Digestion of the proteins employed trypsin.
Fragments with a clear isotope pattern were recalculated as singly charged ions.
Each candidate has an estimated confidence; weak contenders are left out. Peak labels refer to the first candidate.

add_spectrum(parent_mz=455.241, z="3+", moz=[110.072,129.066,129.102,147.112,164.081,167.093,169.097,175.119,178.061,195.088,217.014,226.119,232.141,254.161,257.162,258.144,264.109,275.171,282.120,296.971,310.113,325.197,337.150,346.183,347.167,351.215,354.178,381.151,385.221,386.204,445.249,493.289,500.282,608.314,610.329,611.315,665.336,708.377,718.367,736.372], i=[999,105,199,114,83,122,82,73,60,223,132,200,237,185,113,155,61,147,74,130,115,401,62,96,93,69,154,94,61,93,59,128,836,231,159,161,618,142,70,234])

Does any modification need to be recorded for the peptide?
No, nothing to report.

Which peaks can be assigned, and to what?
500.282 [y4]; 665.336 [b7]; 325.197 [b3]; 736.372 [b8]; 608.314 [b6]; 226.119 [int. QP]; 129.102 [y1-18]; 254.161 [b2]; 611.315 [y5-17]; 258.144 [y2-17]; 354.178 [int. QPQ]; 275.171 [y2]; 708.377 [a8]; 493.289 [b5]; 147.112 [y1]; 257.162 [y2-18]; 129.066 [int. GA]; 386.204 [y3-17]; 169.097 [int. PA]; 718.367 [b8-18]; 385.221 [y3-18]

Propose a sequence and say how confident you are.
RPAPADGAQPQQK
Estimated probability: 99%

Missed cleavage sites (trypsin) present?
None.

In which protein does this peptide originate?
SFRICE_038358 (SFRICE_038358, A0A2H1WMC8, Spodoptera frugiperda), residues 581 to 593.

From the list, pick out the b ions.
b2, b3, b5, b6, b7 and b8.

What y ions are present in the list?
y1, y2 and y4.